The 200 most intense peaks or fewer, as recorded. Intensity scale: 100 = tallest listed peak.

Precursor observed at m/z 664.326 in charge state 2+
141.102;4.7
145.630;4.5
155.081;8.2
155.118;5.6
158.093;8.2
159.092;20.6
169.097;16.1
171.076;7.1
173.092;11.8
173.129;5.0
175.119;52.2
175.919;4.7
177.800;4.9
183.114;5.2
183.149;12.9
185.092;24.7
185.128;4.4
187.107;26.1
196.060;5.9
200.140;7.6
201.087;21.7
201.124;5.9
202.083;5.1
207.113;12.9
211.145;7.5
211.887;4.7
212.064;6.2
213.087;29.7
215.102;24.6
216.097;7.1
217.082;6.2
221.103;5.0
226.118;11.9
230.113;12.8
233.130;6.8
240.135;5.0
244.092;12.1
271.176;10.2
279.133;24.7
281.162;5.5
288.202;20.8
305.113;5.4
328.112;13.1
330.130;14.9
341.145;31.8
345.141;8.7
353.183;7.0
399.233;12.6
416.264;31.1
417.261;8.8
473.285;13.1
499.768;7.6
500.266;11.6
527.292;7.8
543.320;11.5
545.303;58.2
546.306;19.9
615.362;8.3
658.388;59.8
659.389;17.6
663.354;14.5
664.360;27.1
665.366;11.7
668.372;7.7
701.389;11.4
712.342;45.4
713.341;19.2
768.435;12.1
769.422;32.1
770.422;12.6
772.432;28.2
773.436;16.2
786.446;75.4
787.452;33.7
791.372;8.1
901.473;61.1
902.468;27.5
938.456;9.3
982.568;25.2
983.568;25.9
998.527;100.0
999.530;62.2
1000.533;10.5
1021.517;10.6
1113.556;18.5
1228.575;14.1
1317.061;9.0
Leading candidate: VDDPDQLEQIR
P(correct): 0.99
Alternative assignments: none found
Chemical formula: C55H90N16O22; Calculated mass: 1326.6416 Da; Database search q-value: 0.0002; Organism: Madurella mycetomatis; Precursor neutral mass: 1326.637 Da; Termini: one end was not made by the enzyme
Labelled peaks:
| m/z | ion |
|---|---|
| 175.119 | y(1) |
| 288.202 | y(2) |
| 416.264 | y(3) |
| 545.303 | y(4) |
| 658.388 | y(5) |
| 786.446 | y(6) |
| 901.473 | y(7) |
| 998.527 | y(8) |
| 499.768 | y(8)^2 |
| 1113.556 | y(9) |
| 1228.575 | y(10) |
| 215.102 | b(2) |
| 330.130 | b(3) |
| 158.093 | y(1)-NH3 |
| 271.176 | y(2)-NH3 |
| 399.233 | y(3)-NH3 |
| 527.292 | y(4)-H2O |
| 768.435 | y(6)-H2O |
| 769.422 | y(6)-NH3 |
| 187.107 | a(2) |
| 185.092 | internal DP-CO |
| 213.087 | internal DP |
| 216.097 | internal DQ-CO |
| 244.092 | internal DQ |
| 328.112 | internal DDP |
| 341.145 | internal PDQ |
| 546.306 | y(4)+i |
| 659.389 | y(5)+i |
| 770.422 | y(6)-NH3+i |
| 787.452 | y(6)+i |
| 999.530 | y(8)+i |
| 1000.533 | y(8)+2i |

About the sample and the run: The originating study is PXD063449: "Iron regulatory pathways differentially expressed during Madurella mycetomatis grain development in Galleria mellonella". Source organism: Madurella mycetomatis. Sample conditions: strain: MM55; material: mycelia; treatment: iron limitation; time: 7 days; medium: iron-deplete yeast nitrogen base with glucose and glutamine, pH 6.5; extract: SDS lysate, FASP tryptic digest. Protein digestion was performed with trypsin. Instrument: Q Exactive (fragmentation by HCD).